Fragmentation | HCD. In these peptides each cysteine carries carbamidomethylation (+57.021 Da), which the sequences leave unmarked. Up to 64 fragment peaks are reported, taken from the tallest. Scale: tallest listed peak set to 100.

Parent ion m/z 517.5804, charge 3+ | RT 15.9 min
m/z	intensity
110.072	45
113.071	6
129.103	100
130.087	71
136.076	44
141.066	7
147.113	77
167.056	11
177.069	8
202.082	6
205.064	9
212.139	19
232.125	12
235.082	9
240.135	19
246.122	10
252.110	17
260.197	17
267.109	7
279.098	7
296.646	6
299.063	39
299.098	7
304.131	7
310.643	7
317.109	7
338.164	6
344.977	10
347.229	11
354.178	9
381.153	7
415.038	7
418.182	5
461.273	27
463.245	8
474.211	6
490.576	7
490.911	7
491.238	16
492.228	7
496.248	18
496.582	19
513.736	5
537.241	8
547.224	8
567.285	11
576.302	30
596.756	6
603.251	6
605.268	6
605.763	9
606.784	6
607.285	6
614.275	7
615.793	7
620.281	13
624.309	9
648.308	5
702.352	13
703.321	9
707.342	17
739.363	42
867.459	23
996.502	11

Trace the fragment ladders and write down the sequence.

Precursor neutral mass is 1549.719 Da (m/z 517.5804, charge state 3+).

y fragments, read from the C-terminus, starting with one water and one proton (19.018):
y1 147.113: +128.095 = K
y2 260.197: +113.084 = L/I
y3 347.229: +87.032 = S
y4 461.273: +114.044 = N
y5 576.302: +115.029 = D
y6 739.363: +163.061 = Y
y7 867.459: +128.096 = K
y8 996.502: +129.043 = E
Between the last y ion and the whole peptide (MH+): 554.22 = an open gap

b ladder from the N-terminus, baseline proton = 1.007:
b2 205.064: +204.057 = perhaps G + M(+15.99) (order unknown)
b3 304.131: +99.067 = V

b 304.131 plus y 996.502 differs from the neutral mass plus two protons by 251.10 = perhaps H + N (order unknown)

Sequence with mass gaps: {204.057}V{251.10}EKYDNSLK. Mass does not tell L from I, so L stands for either.

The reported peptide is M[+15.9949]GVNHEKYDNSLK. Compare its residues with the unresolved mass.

Gap 204.057 -> M[+15.9949]G (204.057)
Gap 251.10 -> NH (251.102)
Total: 1549.719 Da calculated, 1549.719 Da from the precursor.

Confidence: 0.99
Peak labels: 147.11 y1, 260.20 y2, 347.23 y3, 461.27 y4, 576.30 y5, 739.36 y6, 867.46 y7, 996.50 y8, 567.29 y9^2+, 624.31 y10^2+, 702.35 y12^2+, 205.06 b2, 304.13 b3, 129.10 y1-H2O, 130.09 y1-NH3, 615.79 y10-NH3^2+, 141.07 b2-CH4SO, 240.14 b3-CH4SO, 354.18 b4-CH4SO, 491.24 b5-CH4SO, 620.28 b6-CH4SO, 177.07 a2, 496.25 parent-CH4SO^3+, 202.08 internal NS, 252.11 internal NH, 267.11 internal HE, 279.10 internal YD, 299.10 internal DNS-H2O, 317.11 internal DNS, 381.15 internal NHE, 110.07 immonium H, 136.08 immonium Y, 496.58 parent-CH4SO^3+ isotope